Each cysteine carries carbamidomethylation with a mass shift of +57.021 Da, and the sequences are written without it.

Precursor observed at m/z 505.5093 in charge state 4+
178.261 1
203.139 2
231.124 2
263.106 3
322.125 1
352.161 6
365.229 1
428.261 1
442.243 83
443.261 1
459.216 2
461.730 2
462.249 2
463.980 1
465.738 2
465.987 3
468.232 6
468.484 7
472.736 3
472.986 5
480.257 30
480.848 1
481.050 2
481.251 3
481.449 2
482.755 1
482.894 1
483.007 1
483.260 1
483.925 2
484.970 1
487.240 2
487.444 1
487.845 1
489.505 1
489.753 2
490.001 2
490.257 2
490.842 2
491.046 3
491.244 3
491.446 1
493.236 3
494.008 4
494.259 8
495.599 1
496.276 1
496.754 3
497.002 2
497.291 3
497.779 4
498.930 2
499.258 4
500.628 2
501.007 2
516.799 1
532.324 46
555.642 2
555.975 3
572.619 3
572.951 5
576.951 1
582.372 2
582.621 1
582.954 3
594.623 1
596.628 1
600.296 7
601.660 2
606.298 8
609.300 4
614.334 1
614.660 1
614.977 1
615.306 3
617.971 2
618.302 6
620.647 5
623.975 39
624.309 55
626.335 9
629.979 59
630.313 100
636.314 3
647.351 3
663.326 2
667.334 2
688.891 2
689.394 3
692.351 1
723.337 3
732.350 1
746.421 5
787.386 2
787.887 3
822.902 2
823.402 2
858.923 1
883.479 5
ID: CGHCKTLKPEYAKAATAL (fairly high)
Modified residues: only the fixed ones | Molecular formula: C87H143N25O26S2 | Calculated monoisotopic mass: 2018.0078 Da | Backbone bonds with an ion: 9 of 17 | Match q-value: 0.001 | From protein: Protein disulfide-isomerase (PDI, O48949) | Protein's organism: Chlamydomonas reinhardtii | Measured neutral mass: 2018.008 Da | Stretches of unproven order: C1-H3, C4-K5, T6-K8, P9-A12
Ion assignments: 203.14 -> y2 | 322.13 -> b5²⁺ | 493.24 -> b8²⁺ | 501.01 -> prec-H2O⁴⁺ | 555.64 -> y15³⁺ | 555.98 -> y15³⁺ iso1 | 572.62 -> b15³⁺ | 572.95 -> b15³⁺ iso1 | 629.98 -> b17³⁺ | 630.31 -> b17³⁺ iso1 | 688.89 -> y13²⁺ | 689.39 -> y13²⁺ iso1 | 723.34 -> b12²⁺ | 787.39 -> b13²⁺ | 787.89 -> b13²⁺ iso1 | 822.90 -> b14²⁺ | 823.40 -> b14²⁺ iso1

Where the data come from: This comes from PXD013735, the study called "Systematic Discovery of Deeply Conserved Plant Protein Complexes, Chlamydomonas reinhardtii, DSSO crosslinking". Sample from Chlamydomonas reinhardtii. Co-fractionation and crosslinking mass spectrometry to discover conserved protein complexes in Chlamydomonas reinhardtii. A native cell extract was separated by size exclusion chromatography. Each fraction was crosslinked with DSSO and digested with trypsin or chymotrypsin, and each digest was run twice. Conditions of this sample: run type: fraction series; strain: UTEX 90; material: whole-cell native extract; treatment: DSSO crosslinking (0.5 mM, 1 hour); extract: size exclusion chromatography fraction of native extract; fraction: SEC fraction 14. Digestion protease: chymotrypsin. Fragmentation by CID; spectra measured on Orbitrap Fusion Lumos.